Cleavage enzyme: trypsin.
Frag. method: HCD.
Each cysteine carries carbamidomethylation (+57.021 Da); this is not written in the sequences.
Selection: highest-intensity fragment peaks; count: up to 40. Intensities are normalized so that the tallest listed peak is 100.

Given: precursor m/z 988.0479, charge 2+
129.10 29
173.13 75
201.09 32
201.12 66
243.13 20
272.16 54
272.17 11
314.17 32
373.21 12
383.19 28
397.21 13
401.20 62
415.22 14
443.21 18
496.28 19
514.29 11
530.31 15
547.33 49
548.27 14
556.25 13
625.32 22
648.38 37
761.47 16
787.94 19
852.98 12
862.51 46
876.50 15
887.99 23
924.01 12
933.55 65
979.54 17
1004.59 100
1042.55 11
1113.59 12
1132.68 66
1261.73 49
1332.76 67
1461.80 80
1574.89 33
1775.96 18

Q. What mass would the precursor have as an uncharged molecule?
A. 1974.081 Da, found by subtracting 1.00728 from the m/z and multiplying the difference by 2.

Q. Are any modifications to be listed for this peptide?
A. None.

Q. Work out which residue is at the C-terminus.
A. K = lysine.

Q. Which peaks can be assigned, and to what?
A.
1004.59  y9
1461.80  y13
173.13  a2
1332.76  y12
201.12  b2
1132.68  y10
933.55  y8
401.20  b4
272.16  b3
547.33  y4
1261.73  y11
862.51  y7
648.38  y5
1574.89  y14
201.09  internal-AE
314.17  internal-AEL
129.10  y1-H2O
383.19  b4-H2O
887.99  y16 2+
625.32  b6-H2O
243.13  internal-EL
787.94  y14 2+
496.28  b5-H2O
443.21  internal-AELE
979.54  prec-NH3 2+
761.47  y6
530.31  y4-NH3
373.21  a4
1113.59  b11
514.29  b5

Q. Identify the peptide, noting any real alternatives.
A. TVAELEAEKAATITPFRK (very strong, 99%)

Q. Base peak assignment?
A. At m/z 1004.59 the ion is y9, which denotes the last 9 residues (AATITPFRK), charge 1+.

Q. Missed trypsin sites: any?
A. 2 missed, following K9 and R17.